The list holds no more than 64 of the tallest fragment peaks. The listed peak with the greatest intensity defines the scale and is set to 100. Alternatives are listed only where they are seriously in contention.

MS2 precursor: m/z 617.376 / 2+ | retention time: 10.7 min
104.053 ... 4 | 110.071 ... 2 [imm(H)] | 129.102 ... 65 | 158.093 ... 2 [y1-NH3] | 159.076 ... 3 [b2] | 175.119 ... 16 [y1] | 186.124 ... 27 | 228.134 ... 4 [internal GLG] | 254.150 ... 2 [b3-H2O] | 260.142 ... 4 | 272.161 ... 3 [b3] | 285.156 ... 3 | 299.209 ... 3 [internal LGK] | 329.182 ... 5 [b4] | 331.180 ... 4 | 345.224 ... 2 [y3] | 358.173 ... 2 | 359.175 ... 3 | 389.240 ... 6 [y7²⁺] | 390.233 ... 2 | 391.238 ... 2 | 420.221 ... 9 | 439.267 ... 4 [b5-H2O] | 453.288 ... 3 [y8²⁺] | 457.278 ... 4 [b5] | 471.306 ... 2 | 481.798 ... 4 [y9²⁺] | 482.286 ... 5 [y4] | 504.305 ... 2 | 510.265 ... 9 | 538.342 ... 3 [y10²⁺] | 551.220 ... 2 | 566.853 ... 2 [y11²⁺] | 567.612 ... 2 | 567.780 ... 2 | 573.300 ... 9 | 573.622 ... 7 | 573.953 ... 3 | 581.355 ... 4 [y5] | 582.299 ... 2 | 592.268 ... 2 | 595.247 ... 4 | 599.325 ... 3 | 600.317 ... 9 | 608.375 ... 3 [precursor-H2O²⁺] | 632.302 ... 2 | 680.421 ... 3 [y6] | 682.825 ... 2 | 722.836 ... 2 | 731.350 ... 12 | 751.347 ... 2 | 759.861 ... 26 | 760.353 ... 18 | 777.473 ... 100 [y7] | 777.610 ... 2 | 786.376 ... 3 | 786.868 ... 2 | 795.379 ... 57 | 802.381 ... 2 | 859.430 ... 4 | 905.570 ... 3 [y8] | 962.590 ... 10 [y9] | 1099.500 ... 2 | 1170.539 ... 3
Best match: TGLGKPVVHAVR [99%]
Calculated mass: 1232.7353 Da
Matched intensity: 38%
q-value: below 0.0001

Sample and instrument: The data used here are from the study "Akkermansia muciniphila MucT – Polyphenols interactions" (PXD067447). The sample derives from Akkermansia muciniphila ATCC BAA-835. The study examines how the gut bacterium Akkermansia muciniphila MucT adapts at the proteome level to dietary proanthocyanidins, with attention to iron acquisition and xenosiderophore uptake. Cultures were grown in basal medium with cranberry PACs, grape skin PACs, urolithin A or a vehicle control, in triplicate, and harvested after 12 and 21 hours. Recorded for this sample: strain: MucT (ATCC BAA-835); material: cells; medium: basal medium; treatment: vehicle control; time: 21 h. The proteins had been digested by trypsin. How were the spectra acquired? On Orbitrap Exploris 480, using HCD.